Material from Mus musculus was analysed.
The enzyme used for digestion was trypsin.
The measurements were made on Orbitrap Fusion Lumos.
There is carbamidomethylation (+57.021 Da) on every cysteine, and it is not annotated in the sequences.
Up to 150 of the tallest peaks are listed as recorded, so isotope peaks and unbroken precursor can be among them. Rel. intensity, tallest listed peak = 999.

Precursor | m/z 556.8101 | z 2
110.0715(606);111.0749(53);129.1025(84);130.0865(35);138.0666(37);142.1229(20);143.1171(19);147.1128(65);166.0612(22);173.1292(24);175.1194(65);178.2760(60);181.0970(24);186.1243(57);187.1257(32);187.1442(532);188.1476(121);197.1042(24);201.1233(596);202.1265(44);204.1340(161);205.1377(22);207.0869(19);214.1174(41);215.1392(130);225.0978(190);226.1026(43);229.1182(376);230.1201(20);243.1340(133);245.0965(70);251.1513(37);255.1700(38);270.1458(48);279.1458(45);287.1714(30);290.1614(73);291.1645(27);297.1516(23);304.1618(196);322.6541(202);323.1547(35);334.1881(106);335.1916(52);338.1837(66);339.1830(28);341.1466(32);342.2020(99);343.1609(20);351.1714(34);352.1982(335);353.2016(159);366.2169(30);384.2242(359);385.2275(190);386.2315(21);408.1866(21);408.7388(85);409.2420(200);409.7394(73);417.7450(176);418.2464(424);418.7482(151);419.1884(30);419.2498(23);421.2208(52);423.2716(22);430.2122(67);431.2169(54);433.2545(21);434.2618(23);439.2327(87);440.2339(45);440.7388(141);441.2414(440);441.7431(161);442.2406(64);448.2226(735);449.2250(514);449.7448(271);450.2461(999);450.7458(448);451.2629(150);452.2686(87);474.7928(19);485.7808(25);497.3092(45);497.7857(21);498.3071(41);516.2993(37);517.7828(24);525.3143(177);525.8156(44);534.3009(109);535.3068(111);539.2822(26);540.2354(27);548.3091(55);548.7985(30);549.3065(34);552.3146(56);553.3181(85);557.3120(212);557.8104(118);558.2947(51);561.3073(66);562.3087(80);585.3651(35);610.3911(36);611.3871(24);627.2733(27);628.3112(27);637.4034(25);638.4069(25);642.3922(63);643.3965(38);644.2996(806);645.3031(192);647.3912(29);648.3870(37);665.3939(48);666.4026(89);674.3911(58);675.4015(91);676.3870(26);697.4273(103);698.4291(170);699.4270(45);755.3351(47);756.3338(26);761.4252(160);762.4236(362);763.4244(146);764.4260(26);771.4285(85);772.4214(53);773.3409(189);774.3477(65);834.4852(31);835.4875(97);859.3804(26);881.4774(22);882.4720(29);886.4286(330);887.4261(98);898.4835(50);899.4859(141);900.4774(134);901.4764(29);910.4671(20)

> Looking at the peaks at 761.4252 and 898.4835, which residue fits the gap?
The peaks are 137.0583 apart, matching histidine (H) with residue mass 137.0589.

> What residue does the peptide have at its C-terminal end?
K (lysine).

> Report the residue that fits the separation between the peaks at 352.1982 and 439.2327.
A difference of 87.0345 is observed; it matches serine (S), residue mass 87.0320.

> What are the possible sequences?
TIHSLIPM(ox)GK (prob. 0.99)

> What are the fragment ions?
110.0715: H immonium, 111.0749: H immonium isotope, 129.1025: y1-18, 130.0865: y1-17, 147.1128: y1, 186.1243: y2-18, 187.1442: a2, 188.1476: a2 isotope, 204.1340: y2, 205.1377: y2 isotope, 215.1392: b2, 287.1714: y3-64, 334.1881: b3-18, 335.1916: b3-18 isotope, 338.1837: internal-IHS, 351.1714: y3, 352.1982: b3, 353.2016: b3 isotope, 384.2242: y4-64, 385.2275: y4-64 isotope, 386.2315: y4-64 2nd isotope, 417.7450: y8-64^2, 421.2208: b4-18, 430.2122: y4-18, 439.2327: b4, 440.2339: b4 isotope, 440.7388: y8-18^2, 448.2226: y4, 449.7448: y8^2, 497.3092: y5-64, 534.3009: b5-18, 552.3146: b5, 561.3073: y5, 610.3911: y6-64, 637.4034: a6, 647.3912: b6-18, 665.3939: b6, 674.3911: y6, 697.4273: y7-64, 761.4252: y7, 834.4852: y8-64, 898.4835: y8